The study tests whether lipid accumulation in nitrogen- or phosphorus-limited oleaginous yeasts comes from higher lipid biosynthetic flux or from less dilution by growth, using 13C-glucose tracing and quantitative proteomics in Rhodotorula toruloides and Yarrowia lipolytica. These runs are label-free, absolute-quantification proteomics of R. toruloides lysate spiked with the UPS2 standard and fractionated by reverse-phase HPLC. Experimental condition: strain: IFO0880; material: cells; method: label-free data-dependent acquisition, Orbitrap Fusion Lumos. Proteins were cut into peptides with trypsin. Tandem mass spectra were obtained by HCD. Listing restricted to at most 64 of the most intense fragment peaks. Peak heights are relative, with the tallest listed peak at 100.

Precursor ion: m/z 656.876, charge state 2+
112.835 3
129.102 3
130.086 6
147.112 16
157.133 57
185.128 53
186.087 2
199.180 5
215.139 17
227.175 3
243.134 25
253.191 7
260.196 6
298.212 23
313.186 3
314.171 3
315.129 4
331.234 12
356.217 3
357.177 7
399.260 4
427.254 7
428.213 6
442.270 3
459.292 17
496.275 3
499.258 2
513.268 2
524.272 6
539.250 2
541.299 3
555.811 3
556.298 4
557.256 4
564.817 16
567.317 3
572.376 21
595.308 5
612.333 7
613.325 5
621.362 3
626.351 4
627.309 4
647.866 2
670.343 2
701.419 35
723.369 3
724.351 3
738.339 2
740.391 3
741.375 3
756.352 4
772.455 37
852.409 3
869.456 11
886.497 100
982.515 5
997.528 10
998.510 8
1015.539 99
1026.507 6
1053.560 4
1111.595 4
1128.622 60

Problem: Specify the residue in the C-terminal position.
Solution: Lysine [K].

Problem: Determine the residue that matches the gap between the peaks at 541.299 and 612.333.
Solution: Difference 71.034, in line with alanine (A) (residue mass 71.037).

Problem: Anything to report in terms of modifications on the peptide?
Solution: Nope.

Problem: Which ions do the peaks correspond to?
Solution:
  886.497 y8
  1015.539 y9
  1128.622 y10
  157.133 a2
  185.128 b2
  772.455 y7
  701.419 y6
  243.134 LE internal
  298.212 b3
  572.376 y5
  459.292 y4
  215.139 LE-CO internal
  564.817 y10 2+
  147.112 y1
  331.234 y3
  997.528 y9-H2O
  998.510 y9-NH3
  357.177 LEN internal
  612.333 b6
  427.254 b4
  260.196 y2
  524.272 b5-NH3
  428.213 LENA internal
  130.086 y1-NH3
  595.308 b6-NH3
  199.180 LL-CO internal
  982.515 b9
  1111.595 y10-NH3
  1053.560 b10
  556.298 y10-NH3 2+
  399.260 a4
  315.129 ENA internal
  314.171 AEI internal
  442.270 y4-NH3
  724.351 b7-NH3
  356.217 LLE internal
  741.375 b7
  313.186 IQA internal
  621.362 y11 2+
  227.175 LL internal
  129.102 y1-H2O
  541.299 b5
  555.811 y10-H2O 2+
  723.369 b7-H2O
  647.866 precursor-H2O 2+
  186.087 NA internal

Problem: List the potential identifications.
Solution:
1. ALLENAEIQAIK	0.99

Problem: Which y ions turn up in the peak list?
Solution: y1, y2, y3, y4, y5, y6, y7, y8, y9, y10 and y11.

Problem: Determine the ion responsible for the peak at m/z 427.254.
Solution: m/z 427.254 is assigned as b4, that is, the first 4 residues (ALLE), charge 1+.